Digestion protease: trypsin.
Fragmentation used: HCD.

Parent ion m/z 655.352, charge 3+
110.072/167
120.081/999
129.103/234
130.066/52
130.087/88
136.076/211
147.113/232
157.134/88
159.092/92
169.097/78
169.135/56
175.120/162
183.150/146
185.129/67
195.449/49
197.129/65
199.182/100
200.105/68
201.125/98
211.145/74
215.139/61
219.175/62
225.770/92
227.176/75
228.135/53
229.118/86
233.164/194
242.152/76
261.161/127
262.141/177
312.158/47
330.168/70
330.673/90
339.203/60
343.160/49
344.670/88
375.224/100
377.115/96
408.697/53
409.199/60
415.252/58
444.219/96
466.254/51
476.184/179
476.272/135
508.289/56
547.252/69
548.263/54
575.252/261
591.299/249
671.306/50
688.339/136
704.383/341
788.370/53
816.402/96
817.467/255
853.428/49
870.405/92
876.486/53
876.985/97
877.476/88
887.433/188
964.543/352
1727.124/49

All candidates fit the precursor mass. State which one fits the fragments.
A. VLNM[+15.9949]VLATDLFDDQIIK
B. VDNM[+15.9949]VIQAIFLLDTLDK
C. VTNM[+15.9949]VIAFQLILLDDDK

Pick B, VDNM[+15.9949]VIQAIFLLDTLDK. Count of matched b and y ions: 1 for A, 13 for B and 3 for C.

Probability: 99%
Peak assignments: 120.081 is immonium F | 129.103 is y1-H2O | 130.087 is y1-NH3 | 147.113 is y1 | 157.134 is int AI-CO | 185.129 is int AI | 197.129 is int TL-H2O | 199.182 is int LL-CO | 200.105 is int QA | 201.125 is int LD-CO | 215.139 is int TL | 227.176 is int LL | 229.118 is int LD | 233.164 is int IF-CO | 242.152 is int IQ | 261.161 is int IF | 262.141 is y2 | 312.158 is int LDT-H2O | 330.168 is int LDT | 375.224 is y3 | 377.115 is int DNM[+15.9949] | 476.184 is b4 | 476.272 is y4 | 575.252 is b5 | 591.299 is y5 | 671.306 is b6-NH3 | 688.339 is b6 | 704.383 is y6 | 816.402 is b7 | 817.467 is y7 | 870.405 is b8-NH3 | 887.433 is b8 | 964.543 is y8